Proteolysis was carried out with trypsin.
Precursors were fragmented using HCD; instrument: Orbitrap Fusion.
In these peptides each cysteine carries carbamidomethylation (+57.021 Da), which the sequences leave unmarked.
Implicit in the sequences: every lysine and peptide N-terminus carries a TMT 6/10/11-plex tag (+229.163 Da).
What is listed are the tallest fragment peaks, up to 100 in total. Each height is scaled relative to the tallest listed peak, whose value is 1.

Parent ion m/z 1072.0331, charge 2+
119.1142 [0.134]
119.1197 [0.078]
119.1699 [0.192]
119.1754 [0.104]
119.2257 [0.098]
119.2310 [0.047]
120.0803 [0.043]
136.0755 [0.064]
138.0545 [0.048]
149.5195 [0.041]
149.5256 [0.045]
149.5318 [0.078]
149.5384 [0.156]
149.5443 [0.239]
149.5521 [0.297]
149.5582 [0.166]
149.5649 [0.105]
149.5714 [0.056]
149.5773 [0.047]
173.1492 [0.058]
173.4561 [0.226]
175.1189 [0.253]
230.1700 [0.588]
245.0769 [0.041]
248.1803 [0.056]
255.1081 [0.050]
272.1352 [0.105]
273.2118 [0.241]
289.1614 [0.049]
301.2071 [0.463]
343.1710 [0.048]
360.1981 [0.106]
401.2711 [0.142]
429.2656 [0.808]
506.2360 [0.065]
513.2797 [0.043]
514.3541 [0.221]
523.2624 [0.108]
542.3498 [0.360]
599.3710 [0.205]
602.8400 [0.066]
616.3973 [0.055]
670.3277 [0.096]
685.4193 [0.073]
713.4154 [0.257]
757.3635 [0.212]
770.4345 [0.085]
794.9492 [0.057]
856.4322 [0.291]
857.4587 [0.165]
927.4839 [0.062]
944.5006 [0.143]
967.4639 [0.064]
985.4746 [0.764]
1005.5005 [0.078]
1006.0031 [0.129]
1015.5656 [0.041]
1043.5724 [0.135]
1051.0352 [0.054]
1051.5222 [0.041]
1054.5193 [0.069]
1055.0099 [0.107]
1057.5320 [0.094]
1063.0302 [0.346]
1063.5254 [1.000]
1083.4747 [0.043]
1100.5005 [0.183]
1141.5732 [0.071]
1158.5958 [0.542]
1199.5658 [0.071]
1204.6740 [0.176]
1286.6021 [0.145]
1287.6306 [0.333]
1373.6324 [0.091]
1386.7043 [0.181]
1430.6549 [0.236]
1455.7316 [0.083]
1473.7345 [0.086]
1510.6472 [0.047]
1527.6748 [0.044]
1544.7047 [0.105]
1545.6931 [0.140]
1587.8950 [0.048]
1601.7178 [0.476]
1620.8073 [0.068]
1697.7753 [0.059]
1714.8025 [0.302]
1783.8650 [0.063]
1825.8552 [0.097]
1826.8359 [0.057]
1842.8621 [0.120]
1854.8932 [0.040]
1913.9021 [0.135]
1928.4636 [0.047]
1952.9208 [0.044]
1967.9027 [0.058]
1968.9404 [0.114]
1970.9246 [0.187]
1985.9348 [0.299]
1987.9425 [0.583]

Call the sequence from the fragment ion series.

The neutral mass calculated from the precursor m/z 1072.0331 and charge 2+ is 2142.052 Da.

With water plus a proton (19.018) as the starting point, the y ladder from the C-terminus reads:
y1 175.1189: +156.1011 = R
y2 289.1614: +114.0425 = N
y3 360.1981: +71.0367 = A
y4 523.2624: +163.0643 = Y
y5 670.3277: +147.0653 = F
y6 757.3635: +87.0358 = S
y7 856.4322: +99.0687 = V
y8 985.4746: +129.0424 = E
y9 1100.5005: +115.0259 = D
y10 1199.5658: +99.0653 = V
y11 1286.6021: +87.0363 = S
y12 1373.6324: +87.0303 = S
y13 1430.6549: +57.0225 = G
y14 1544.7047: +114.0498 = N
y15 1601.7178: +57.0131 = G
y16 1714.8025: +113.0847 = L/I
y17 1842.8621: +128.0596 = Q
Last y ion to MH+: 300.20 = A with the terminal +229.16

b series (read from the N-terminus; start 1.007, a proton):
b1 301.2071: +300.1998 = A with the terminal +229.16
b2 429.2656: +128.0585 = Q
b3 542.3498: +113.0842 = L/I
b4 599.3710: +57.0212 = G
b5 713.4154: +114.0444 = N
b6 770.4345: +57.0191 = G
b8 944.5006: +174.0661 = possibly S + S
b9 1043.5724: +99.0718 = V
b10 1158.5958: +115.0234 = D
b11 1287.6306: +129.0348 = E
b12 1386.7043: +99.0737 = V
b13 1473.7345: +87.0302 = S
b14 1620.8073: +147.0728 = F
b15 1783.8650: +163.0577 = Y
b16 1854.8932: +71.0282 = A
b17 1968.9404: +114.0472 = N
Step from the last b ion to MH+ less water: 156.11 = R

The spectrum is assigned to AQLGNGSSVDEVSFYANR, calculated mass 2142.054 Da. Telling L from I takes more than these masses.

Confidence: 99%
Annotated peaks:
ion	m/z
precursor-NH3²⁺	1063.5254
b2	429.2656
y8	985.4746
whole tag	230.1700
b10	1158.5958
y15	1601.7178
b1	301.2071
b3	542.3498
precursor-H2O²⁺	1063.0302
b11	1287.6306
y16	1714.8025
y7	856.4322
b5	713.4154
y1	175.1189
a1	273.2118
y13	1430.6549
a3	514.3541
y6	757.3635
b4	599.3710
y9	1100.5005
b12	1386.7043
y11	1286.6021
b8	944.5006
a2	401.2711
b9	1043.5724
y17	1842.8621
b17	1968.9404
y4	523.2624
y3	360.1981
y2-NH3	272.1352
y14	1544.7047
y5	670.3277
y12	1373.6324
b13	1473.7345
b6	770.4345
b13-H2O	1455.7316
a5	685.4193
y10	1199.5658
b10-NH3	1141.5732
b14	1620.8073
y4-NH3	506.2360
immonium Y	136.0755
y8-H2O	967.4639
b15	1783.8650
y16-NH3	1697.7753
y2	289.1614
y3-NH3	343.1710
y14-NH3	1527.6748
immonium F	120.0803
y9-NH3	1083.4747
DE internal	245.0769
b16	1854.8932